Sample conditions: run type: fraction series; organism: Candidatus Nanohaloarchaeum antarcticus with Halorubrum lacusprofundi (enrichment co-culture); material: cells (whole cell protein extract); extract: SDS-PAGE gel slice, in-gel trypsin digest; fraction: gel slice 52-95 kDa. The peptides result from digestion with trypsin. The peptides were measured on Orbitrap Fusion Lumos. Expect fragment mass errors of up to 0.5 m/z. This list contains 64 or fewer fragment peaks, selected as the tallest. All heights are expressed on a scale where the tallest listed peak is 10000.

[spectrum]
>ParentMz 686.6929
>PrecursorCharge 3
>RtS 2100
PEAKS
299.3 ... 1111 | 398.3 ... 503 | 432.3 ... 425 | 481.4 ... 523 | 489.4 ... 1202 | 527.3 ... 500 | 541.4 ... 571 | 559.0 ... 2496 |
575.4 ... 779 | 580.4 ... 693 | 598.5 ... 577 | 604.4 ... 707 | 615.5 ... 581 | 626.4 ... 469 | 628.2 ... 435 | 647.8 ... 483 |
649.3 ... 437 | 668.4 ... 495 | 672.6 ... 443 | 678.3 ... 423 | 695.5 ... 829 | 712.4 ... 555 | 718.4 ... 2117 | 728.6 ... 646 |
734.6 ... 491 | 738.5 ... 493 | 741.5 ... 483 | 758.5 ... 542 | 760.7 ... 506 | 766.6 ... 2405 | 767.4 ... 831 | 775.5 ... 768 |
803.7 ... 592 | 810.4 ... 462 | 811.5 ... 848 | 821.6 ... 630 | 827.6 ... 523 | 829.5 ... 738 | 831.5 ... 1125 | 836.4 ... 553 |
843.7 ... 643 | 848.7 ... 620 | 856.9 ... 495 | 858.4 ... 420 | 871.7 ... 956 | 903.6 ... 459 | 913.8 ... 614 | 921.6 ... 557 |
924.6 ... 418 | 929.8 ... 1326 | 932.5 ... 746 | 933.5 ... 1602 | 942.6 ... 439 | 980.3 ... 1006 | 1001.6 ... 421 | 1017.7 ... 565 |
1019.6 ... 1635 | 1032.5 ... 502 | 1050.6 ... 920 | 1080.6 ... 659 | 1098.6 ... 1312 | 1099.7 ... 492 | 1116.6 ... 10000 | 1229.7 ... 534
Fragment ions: 432.3 y4; 489.4 y5 +G; 604.4 y6 +D; 718.4 y7 +N; 831.5 y8 +L; 932.5 y9 +T; 1019.6 y10 +S; 1116.6 y11 +P; 559.0 y11++; 1229.7 y12 +L; 615.5 y12++; 299.3 b3 +NAL; 398.3 b4 +V; 598.5 b6 +TV; 758.5 b7 +C(+57.02); 829.5 b8 +A; 942.6 b9 +L; 1001.6 y10-H2O; 1098.6 y11-H2O; 871.7 y17-H2O++; 481.4 b5-H2O; 580.4 b6-H2O; 811.5 b8-H2O; 924.6 b9-H2O; 933.5 b19-H2O++; 1099.7 y11-H2O M+1
Top candidate: NALVTVC(+57.02)ALPSTLNDGAVSR (0.99)
Elemental formula: C86H148N26O30S
Share of listed intensity explained: 57%
Bonds covered: 13 of 19
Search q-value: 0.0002
Observed mass: 2057.057 Da
Stretches of unproven order: N1-L3, T5-V6, A17-R20